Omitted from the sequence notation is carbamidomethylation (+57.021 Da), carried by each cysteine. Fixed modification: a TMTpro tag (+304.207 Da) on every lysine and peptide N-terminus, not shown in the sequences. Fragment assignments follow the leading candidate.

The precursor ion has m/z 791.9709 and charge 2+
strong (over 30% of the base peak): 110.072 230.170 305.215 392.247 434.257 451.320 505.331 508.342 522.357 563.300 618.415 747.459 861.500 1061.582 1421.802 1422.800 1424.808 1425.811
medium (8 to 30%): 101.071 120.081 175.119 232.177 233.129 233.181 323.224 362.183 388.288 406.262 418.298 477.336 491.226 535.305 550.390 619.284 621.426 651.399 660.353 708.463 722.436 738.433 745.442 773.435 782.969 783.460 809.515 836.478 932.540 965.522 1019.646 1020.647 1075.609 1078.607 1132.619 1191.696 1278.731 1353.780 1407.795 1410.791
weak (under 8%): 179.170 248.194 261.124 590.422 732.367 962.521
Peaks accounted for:
451.320,y1
522.357,y2
651.399,y3
722.436,y4
836.478,y5
965.522,y6
1078.607,y7
1191.696,y8
392.247,b1
505.331,b2
618.415,b3
747.459,b4
861.500,b5
932.540,b6
1061.582,b7
1132.619,b8
477.336,a2
590.422,a3
782.969,prec-H2O++
783.460,prec-NH3++
305.215,cleaved tag
Ranking: {"SLLENAEAK": "confident"}
Elemental formula: C57[13C]14H121N13[15N]4O22
Precursor error: +3.1 ppm
Explained intensity: 39%
Order not fixed by the main ion series: none

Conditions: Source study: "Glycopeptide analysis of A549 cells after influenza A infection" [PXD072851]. The sample: organism: Homo sapiens; influenza A virus; strain: A549; material: cells; fraction: F14. Protease for the digest: trypsin. Note that fragmentation was by HCD.